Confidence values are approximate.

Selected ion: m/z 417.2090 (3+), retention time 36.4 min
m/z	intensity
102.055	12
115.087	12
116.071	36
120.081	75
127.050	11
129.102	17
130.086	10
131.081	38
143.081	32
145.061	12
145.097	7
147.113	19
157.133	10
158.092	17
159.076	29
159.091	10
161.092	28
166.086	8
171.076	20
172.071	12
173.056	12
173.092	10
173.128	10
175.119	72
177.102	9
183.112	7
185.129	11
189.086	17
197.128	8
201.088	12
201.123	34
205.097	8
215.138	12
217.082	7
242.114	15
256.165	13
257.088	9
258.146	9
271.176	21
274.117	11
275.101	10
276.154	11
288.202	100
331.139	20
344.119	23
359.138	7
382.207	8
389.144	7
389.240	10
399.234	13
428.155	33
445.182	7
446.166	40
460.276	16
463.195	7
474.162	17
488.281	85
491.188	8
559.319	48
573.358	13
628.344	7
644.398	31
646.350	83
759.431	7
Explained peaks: {"175.119": "y1+", "288.202": "y2+", "488.281": "y4+", "559.319": "y5+", "646.350": "y6+", "759.431": "y7+", "173.056": "b2+", "344.119": "b4+", "491.188": "b5+", "158.092": "y1-NH3+", "271.176": "y2-NH3+", "399.234": "y3-H2O+", "628.344": "y6-H2O+", "474.162": "b5-NH3+", "145.061": "a2+", "463.195": "a5+", "115.087": "int. AA-CO", "131.081": "int. SA-CO", "143.081": "int. AA", "159.076": "int. SA", "172.071": "int. GN", "173.092": "int. AE-CO", "173.128": "int. IS-CO", "177.102": "int. GF-CO", "183.112": "int. IS-H2O", "201.088": "int. AE", "201.123": "int. IS", "205.097": "int. GF", "102.055": "Imm-E", "120.081": "Imm-F"}
Match: DGNGFISAAELR
Certainty: 0.99
Close rivals: none found
Modified residues: none; Molecular formula: C53H84N16O19; Calculated mass: 1248.6099 Da; Error: -3.8 ppm; Bonds covered: 8 of 11; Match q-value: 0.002; Measured neutral mass: 1248.605 Da; Order not fixed by the main ion series: D1-G2, N3-G4, A9-E10

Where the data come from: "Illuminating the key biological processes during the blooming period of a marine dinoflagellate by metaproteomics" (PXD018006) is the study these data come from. The sample material stems from Prorocentrum donghaiense. Sample conditions: material: cells (field phytoplankton); setting: coastal sea, dinoflagellate bloom area; extract: tryptic peptides, high-pH reversed-phase fraction. Digestion: trypsin. The mass spectrometer used was Q Exactive HF, with HCD as the fragmentation method.